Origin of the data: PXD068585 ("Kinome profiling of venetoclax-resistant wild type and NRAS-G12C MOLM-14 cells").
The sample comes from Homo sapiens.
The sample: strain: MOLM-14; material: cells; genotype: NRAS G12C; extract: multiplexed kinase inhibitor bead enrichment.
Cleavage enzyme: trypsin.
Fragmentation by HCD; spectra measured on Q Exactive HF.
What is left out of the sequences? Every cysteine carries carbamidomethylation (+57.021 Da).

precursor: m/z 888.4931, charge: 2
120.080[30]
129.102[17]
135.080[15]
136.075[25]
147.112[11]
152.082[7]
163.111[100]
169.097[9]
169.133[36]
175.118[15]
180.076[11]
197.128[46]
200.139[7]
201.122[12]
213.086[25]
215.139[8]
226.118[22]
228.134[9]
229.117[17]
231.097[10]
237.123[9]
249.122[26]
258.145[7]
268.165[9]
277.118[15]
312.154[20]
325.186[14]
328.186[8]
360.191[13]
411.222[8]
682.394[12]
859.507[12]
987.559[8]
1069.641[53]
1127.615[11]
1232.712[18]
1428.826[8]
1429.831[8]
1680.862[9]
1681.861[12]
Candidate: EFAPVYPIMVQLLQK
Estimated confidence: fairly confident
Other possibilities: -
Theoretical neutral mass: 1774.9692 Da | Precursor error: +1.4 ppm | Bond coverage: 6 of 14 | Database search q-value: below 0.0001 | From protein: Conserved oligomeric Golgi complex subunit 5 (COG5, Q9UP83) | Residues: 840-854 | Organism: Homo sapiens
Ion assignments: 147.11 y1 | 859.51 y7 | 1069.64 y9 | 1232.71 y10 | 1428.83 y12 | 277.12 b2 | 129.10 y1-H2O | 258.15 y2-NH3 | 249.12 a2 | 268.17 int(APV) | 360.19 int(PVY) | 682.39 int(PIMVQL) | 120.08 immonium F | 136.08 immonium Y | 1429.83 y12 M+1